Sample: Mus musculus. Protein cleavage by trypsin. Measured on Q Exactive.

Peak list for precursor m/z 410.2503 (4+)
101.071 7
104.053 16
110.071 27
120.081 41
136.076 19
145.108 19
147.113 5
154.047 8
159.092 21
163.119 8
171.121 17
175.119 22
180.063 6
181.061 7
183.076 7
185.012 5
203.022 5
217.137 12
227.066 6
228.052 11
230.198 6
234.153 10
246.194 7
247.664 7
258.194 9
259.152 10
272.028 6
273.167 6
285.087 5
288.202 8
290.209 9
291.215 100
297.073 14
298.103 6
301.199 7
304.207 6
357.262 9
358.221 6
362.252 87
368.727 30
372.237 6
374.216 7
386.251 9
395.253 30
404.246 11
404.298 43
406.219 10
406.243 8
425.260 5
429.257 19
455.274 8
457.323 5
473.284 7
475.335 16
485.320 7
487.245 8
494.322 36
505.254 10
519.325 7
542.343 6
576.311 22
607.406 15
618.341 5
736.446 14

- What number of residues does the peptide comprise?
  12 residues in total.

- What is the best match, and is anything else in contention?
  #1 (+144.10)-IHVLEAQDLIAK(+144.10) (99%)

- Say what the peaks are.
  - 101.071: imm. Q
- 110.071: imm. H
- 145.108: intact tag
- 230.198: a1
- 247.664: b3(2+)
- 258.194: b1
- 291.215: y1
- 304.207: b4(2+)
- 362.252: y2
- 368.727: b5(2+)
- 395.253: b2
- 404.246: b6(2+)
- 457.323: y3-18
- 475.335: y3
- 494.322: b3
- 607.406: b4
- 736.446: b5

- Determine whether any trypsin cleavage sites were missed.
  There are none.

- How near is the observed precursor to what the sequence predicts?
  Since the calculated m/z is 410.2512, the error works out to -2.1 ppm.